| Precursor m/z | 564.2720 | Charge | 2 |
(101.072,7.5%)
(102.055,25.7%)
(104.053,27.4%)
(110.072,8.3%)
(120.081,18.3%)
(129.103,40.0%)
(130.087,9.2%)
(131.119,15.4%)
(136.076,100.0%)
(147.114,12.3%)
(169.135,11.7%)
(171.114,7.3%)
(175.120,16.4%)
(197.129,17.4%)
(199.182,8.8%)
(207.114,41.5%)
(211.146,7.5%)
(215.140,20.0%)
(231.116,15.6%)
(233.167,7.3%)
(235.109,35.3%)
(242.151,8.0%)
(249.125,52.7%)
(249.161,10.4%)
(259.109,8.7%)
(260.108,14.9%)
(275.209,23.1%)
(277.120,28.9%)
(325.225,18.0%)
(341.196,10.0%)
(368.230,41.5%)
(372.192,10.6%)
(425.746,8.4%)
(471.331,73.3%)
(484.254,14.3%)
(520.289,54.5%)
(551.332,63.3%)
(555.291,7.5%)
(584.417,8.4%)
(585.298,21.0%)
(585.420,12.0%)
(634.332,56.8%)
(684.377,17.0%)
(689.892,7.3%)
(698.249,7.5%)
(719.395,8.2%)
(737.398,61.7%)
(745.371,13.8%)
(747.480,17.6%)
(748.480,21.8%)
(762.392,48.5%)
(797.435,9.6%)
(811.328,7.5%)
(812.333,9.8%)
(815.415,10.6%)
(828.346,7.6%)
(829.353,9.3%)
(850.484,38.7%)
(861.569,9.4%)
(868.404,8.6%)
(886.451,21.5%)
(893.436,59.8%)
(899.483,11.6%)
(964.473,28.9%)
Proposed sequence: YAMQNPTFR 0.99
Calculated mass: 1126.5230 Da
Intensity explained: 35%
Cleavages seen: 6 of 8
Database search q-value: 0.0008
Protein: serine-type D-Ala-D-Ala carboxypeptidase (SAMN02745219_00621, A0A1M6CBR9)
Position in protein: 173-181
Measured neutral mass: 1126.529 Da
Order not fixed by the main ion series: P6-F8
Identified fragments:
175.12: y1
520.29: y4
634.33: y5
762.39: y6
893.44: y7
964.47: y8
235.11: b2
745.37: y6-NH3
207.11: a2
101.07: imm(Q)
104.05: imm(M)
120.08: imm(F)
136.08: imm(Y)

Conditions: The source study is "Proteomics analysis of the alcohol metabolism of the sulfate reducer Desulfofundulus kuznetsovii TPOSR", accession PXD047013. The biological material was derived from Desulfofundulus sp. TPOSR. Sample conditions: strain: TPOSR (DSM 110707); genome: GCF_011393055.1; material: cells; treatment: lactate (20 mM) as electron donor; time: mid-exponential phase. Protease for the digest: trypsin. Fragmentation: HCD; instrument: Orbitrap Exploris 480.